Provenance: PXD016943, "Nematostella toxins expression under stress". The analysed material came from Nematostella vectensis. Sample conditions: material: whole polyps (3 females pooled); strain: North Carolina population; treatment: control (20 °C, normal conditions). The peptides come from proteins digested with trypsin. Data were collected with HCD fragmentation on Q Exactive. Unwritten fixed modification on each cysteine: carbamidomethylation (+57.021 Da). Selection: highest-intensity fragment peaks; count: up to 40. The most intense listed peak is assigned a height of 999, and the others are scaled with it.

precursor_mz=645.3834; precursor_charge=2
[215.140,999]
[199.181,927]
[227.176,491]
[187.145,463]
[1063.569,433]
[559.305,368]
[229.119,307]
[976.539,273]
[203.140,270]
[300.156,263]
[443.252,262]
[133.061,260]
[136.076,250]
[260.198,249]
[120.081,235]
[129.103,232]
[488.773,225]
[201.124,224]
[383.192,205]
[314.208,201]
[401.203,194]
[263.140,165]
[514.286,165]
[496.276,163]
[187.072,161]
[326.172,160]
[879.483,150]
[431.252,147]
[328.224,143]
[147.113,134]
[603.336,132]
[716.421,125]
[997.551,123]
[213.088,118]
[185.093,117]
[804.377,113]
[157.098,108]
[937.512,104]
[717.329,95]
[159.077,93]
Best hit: LISPYLDLDIK
Match confidence: probable, 90%
Chemical formula: C61H100N12O18
Theoretical neutral mass: 1288.7279 Da
Share of listed intensity explained: 39%
Bonds covered: 7 of 10
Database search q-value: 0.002
Protein's organism: Nematostella vectensis
Measured neutral mass: 1288.752 Da
Peak identities: y1-18 = 129.103, imm(Y) = 136.076, y1 = 147.113, a2 = 199.181, b2 = 227.176, y2 = 260.198, b3 = 314.208, y8^2 = 488.773, y5 = 603.336, y6 = 716.421, y7 = 879.483, y8 = 976.539, y9 = 1063.569